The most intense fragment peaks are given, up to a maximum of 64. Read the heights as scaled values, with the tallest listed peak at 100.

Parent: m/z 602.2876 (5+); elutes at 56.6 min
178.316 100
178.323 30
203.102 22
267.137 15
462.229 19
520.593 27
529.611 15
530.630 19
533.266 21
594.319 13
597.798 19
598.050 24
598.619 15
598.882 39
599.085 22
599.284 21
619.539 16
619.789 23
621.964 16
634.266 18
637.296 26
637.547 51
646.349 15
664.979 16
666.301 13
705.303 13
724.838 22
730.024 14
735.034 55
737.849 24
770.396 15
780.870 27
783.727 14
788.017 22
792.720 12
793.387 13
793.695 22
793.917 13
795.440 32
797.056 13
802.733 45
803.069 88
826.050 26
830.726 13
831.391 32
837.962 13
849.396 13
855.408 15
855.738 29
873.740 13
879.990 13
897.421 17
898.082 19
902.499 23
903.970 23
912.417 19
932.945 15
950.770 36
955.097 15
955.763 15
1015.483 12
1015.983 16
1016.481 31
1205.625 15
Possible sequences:
  KEDEDALPTEADKTKPEDDAYLAETGR: almost certain
Modified residues: none
Chemical formula: C126H199N33O52
Calculated monoisotopic mass: 3006.3942 Da
Share of listed intensity explained: 36%
Cleavages seen: 16 of 26
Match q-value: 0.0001
Observed mass: 3006.402 Da
Order not shown by the fragments: E2-D3, L7-T9, A11-D12, K13-T14, K15-D18, D19-A20, T25-G26
Fragment assignments:
462.229 y4
533.266 y5
267.137 y5 2+
646.349 y6
793.387 z7
724.838 z13 2+
621.964 z17 3+
664.979 z18 3+
830.726 z23 3+
873.740 z24 3+
955.097 z26 3+
788.017 b21 3+
849.396 b23 3+
634.266 c5
705.303 c6
1016.481 c9
666.301 c12 2+
780.870 c14 2+
1015.483 c18 2+
793.695 c21 3+
831.391 c22 3+
898.082 c24 3+
950.770 c26 3+
598.882 parent-NH3 5+
599.085 parent-NH3 5+ 13C
599.284 parent-NH3 5+ 13C2
1015.983 c18 2+ 13C

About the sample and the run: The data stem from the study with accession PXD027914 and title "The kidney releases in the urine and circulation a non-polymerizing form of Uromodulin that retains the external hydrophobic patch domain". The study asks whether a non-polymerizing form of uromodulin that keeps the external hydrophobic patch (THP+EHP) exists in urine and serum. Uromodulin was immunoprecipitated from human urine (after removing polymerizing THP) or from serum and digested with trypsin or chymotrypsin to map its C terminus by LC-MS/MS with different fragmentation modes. Recorded for this sample: organism: Homo sapiens; method: Orbitrap Fusion Lumos, trypsin digest, EThcD. Proteins were digested with trypsin. Fragmentation type: EThcD.